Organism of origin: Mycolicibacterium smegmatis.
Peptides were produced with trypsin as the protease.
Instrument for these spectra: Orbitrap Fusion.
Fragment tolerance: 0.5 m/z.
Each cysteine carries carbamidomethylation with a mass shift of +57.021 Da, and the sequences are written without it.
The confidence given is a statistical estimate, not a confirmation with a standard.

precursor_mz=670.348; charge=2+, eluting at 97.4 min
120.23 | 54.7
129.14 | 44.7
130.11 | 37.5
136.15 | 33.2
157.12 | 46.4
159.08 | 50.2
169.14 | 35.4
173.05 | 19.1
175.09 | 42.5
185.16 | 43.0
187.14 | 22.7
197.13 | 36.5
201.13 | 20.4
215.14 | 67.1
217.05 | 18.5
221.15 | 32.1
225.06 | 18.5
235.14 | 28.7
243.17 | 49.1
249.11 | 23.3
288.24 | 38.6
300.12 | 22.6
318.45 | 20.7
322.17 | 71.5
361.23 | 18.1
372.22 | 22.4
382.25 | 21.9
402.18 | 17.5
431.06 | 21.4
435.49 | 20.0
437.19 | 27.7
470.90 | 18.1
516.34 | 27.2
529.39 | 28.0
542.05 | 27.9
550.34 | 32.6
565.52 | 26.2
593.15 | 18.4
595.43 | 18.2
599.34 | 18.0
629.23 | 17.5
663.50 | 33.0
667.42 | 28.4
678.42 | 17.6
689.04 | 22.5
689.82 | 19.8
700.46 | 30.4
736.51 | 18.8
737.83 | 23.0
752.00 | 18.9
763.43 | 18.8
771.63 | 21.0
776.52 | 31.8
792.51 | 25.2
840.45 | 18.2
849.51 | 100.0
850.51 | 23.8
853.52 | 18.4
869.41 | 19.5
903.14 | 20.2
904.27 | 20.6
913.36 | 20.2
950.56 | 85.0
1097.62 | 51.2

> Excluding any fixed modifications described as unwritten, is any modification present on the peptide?
Negative.

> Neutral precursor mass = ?
1338.681 Da [(m/z − 1.00728) × 2].

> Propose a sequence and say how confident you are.
1) ELFTGELIDFR (prob. 0.99)

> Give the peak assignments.
175.09 y(1), 322.17 y(2), 437.19 y(3), 550.34 y(4), 663.50 y(5), 792.51 y(6), 849.51 y(7), 950.56 y(8), 1097.62 y(9), 243.17 b(2), 157.12 y(1)-H2O, 372.22 b(3)-H2O, 215.14 a(2), 120.23 imm. F, 850.51 y(7) M+1

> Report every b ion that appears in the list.
b2.

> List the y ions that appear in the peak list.
y1, y2, y3, y4, y5, y6, y7, y8 and y9.